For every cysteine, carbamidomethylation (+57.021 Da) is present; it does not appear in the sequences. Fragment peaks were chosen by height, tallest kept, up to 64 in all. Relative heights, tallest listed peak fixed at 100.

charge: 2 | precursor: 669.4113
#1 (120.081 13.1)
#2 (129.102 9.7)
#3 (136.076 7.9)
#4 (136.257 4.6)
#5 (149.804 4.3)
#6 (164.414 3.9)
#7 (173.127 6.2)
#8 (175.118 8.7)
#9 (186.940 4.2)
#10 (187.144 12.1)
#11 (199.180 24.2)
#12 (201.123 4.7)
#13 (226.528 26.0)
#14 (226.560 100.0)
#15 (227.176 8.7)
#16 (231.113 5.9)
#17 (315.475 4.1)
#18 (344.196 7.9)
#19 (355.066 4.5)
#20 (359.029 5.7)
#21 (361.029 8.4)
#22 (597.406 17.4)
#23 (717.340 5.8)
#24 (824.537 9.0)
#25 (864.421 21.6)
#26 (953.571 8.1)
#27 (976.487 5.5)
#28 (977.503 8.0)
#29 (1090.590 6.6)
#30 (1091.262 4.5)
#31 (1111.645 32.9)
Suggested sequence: LISAENLPLLVR - 90%
Intensity explained: 28%; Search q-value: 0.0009; Precursor neutral mass: 1336.808 Da
Fragment annotation:
175.118: y_1+
199.180: a_2+
227.176: b_2+
597.406: y_5+
824.537: y_7+
953.571: y_8+
1111.645: y_10+

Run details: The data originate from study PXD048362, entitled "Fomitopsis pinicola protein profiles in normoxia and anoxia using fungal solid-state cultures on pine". Species sampled: Fomitopsis pinicola. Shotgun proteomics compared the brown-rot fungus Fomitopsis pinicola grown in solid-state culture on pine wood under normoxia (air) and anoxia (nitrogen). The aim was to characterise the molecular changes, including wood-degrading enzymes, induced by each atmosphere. For digestion, trypsin was used. Spectrometer: Orbitrap Exploris 480.